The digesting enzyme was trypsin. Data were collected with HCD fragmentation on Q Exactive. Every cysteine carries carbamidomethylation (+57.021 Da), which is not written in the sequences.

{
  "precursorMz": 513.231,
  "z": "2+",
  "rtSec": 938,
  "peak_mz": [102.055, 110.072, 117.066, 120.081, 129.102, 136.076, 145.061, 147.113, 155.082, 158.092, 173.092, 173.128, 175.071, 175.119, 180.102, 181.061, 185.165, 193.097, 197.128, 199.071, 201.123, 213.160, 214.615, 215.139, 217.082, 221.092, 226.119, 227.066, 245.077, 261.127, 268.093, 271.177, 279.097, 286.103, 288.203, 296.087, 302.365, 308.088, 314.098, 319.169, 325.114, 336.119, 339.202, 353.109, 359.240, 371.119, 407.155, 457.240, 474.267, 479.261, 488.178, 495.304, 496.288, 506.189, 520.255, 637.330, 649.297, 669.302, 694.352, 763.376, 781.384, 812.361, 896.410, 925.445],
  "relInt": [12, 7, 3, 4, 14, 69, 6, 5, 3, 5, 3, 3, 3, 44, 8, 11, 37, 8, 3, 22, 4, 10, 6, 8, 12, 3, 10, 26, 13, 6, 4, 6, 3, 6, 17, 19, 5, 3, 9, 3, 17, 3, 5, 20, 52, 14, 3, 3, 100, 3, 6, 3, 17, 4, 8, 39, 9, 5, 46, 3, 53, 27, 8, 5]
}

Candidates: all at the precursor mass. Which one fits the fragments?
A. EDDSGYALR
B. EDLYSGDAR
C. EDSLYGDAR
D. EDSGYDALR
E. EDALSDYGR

D (EDSGYDALR).

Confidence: confident
Peak annotations: y(1) at 175.119, y(2) at 288.203, y(3) at 359.240, y(4) at 474.267, y(5) at 637.330, y(5) 2+ at 319.169, y(6) at 694.352, y(7) at 781.384, y(8) at 896.410, b(2) at 245.077, y(1)-NH3 at 158.092, y(2)-NH3 at 271.177, y(4)-NH3 at 457.240, y(7)-H2O at 763.376, b(2)-H2O at 227.066, b(3)-H2O at 314.098, b(4)-H2O at 371.119, a(1) at 102.055, a(2) at 217.082, int(SG-CO) at 117.066, int(SG) at 145.061, int(GY-CO) at 193.097, int(GY) at 221.092, int(YD) at 279.097, int(GYD) at 336.119, int(GYDA) at 407.155, Y immonium at 136.076